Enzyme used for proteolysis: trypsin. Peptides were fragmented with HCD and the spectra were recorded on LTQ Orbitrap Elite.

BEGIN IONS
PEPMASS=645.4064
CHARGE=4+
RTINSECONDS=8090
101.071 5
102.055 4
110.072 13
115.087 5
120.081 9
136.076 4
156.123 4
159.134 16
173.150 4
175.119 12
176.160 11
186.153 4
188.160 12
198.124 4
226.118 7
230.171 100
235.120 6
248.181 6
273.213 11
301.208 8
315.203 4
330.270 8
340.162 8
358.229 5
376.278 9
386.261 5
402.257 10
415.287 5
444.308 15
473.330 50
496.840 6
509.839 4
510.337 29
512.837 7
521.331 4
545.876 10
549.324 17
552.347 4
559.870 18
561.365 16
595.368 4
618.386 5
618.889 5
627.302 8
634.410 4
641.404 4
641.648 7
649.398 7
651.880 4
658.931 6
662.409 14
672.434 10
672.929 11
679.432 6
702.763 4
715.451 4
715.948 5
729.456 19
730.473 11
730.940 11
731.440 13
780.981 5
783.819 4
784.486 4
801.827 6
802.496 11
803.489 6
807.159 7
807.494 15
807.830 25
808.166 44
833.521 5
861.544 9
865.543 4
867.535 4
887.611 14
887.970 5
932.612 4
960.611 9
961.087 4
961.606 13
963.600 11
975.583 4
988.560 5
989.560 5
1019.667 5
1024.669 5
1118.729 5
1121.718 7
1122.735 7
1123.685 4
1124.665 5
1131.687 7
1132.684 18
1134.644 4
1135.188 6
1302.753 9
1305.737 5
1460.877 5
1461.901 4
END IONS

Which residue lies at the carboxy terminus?
Lysine [K].

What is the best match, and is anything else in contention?
(+229.16)-ATFIK(+229.16)VPQNPHGK(+229.16)PK(+229.16) [high]

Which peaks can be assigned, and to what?
101.071 is Q immonium, 110.072 is H immonium, 120.081 is F immonium, 230.171 is whole tag, 273.213 is a(1), 301.208 is b(1), 340.162 is int(PQN), 376.278 is y(1), 402.257 is b(2), 444.308 is y(4)++, 473.330 is y(2), 510.337 is b(5)++, 512.837 is y(5)++, 521.331 is a(3), 549.324 is b(3), 552.347 is int(HGK(+229.16)), 559.870 is b(6)++, 561.365 is y(6)++, 618.386 is y(7)++, 618.889 is y(7)++ isotope, 634.410 is a(4), 649.398 is int(PHGK(+229.16)), 662.409 is b(4), 672.434 is b(8)++, 702.763 is b(13)+++, 729.456 is b(9)++, 730.940 is y(9)++, 731.440 is y(9)++ isotope, 887.611 is y(4), 1019.667 is b(5), 1024.669 is y(5), 1118.729 is b(6), 1121.718 is y(6), 1460.877 is y(9)

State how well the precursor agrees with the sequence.
Expected m/z 645.4055; deviation +1.3 ppm.